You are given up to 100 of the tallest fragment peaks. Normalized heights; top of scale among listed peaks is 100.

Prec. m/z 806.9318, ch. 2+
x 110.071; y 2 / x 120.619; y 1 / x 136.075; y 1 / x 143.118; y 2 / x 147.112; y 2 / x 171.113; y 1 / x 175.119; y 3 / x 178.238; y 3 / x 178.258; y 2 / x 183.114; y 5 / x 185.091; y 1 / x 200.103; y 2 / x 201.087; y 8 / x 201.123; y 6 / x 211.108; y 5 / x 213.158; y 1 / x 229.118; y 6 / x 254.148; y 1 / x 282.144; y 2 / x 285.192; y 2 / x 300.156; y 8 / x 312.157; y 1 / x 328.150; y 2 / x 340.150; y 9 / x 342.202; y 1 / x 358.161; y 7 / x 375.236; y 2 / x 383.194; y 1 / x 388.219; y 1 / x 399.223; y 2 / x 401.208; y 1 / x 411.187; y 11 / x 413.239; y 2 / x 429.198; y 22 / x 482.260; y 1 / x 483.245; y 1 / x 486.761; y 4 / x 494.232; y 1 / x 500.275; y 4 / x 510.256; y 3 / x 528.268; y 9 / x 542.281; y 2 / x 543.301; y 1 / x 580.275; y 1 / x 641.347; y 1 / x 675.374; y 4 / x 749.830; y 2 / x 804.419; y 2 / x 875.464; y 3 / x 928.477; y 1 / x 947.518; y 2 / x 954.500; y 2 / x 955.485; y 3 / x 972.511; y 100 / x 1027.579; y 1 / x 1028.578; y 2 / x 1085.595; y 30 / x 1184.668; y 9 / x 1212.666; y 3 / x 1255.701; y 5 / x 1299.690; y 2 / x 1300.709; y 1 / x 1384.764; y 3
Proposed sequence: EVEAVIPAENSVTVR
Estimated confidence: 0.99
Chemical formula: C69H117N19O25; Calculated mass: 1611.8468 Da; Precursor mass error: +1.4 ppm; Explained intensity: 84%; Bonds covered: 10 of 14; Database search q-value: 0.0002; Observed mass: 1611.849 Da; Order not fixed by the main ion series: E1-V2, N10-V12, T13-V14
Fragment matches: int AV-CO 143.118; int AV 171.113; y1 175.119; int EA 201.087; a2 201.123; b2-H2O 211.108; int VI 213.158; b2 229.118; int VEA-H2O 282.144; int VEA 300.156; b3-H2O 340.150; b3 358.161; y3 375.236; int VEAV 399.223; b4-H2O 411.187; int EAVI 413.239; b4 429.198; y9++ 486.761; a5 500.275; b5-H2O 510.256; b5 528.268; y10++ 543.301; b6 641.347; y6 675.374; y7 804.419; y8 875.464; y9-H2O 954.500; y9-NH3 955.485; y9 972.511; y10 1085.595; y11 1184.668; y12 1255.701

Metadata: The biological material was derived from Moorella thermoacetica ATCC 39073. enzyme=trypsin. The fragmentation method was HCD, and the measurements were made on Orbitrap Fusion Lumos.